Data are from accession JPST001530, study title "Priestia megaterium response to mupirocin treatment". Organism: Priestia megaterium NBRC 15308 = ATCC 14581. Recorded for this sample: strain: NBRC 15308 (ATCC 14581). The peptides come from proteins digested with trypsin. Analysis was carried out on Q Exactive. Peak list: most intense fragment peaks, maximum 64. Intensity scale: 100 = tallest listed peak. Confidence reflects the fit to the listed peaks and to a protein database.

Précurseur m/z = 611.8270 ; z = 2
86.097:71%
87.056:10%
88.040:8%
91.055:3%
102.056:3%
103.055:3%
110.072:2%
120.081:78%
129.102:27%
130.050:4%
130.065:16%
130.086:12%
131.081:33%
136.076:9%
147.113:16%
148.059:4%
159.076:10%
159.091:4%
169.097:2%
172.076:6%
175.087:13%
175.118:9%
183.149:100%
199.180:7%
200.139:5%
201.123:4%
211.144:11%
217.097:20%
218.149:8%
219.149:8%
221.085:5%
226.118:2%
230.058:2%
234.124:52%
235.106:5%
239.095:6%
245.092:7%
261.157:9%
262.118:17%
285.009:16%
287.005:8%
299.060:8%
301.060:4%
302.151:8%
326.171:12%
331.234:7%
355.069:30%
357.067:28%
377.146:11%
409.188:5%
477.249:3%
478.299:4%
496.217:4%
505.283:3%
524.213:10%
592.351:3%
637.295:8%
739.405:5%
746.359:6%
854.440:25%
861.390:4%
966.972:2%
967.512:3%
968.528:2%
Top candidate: SAPIDFNFLAK
Certainty: very high
Other candidates: none close
Molecular formula: C58H87N13O16 | Mass error: +0.1 ppm | Cleavages seen: 9 of 10 | From protein: Cobalt-precorrin-5B C(1)-methyltransferase (cbiD, O87693) | Neutral mass: 1221.639 Da
Identified fragments:
immonium F	120.081
immonium L/I	86.097
a2+	131.081
y1-H2O+	129.102
y7+	854.440
y1+	147.113
internal-PID	326.171
y1-NH3+	130.086
internal-DFN	377.146
b2+	159.076
immonium N	87.056
internal-DFNF	524.213
y2+	218.149
immonium D	88.040
y3+	331.234
y2-H2O+	200.139
y6+	739.405
internal-FNF	409.188
y4+	478.299
y2-NH3+	201.123
y8+	967.512
y5+	592.351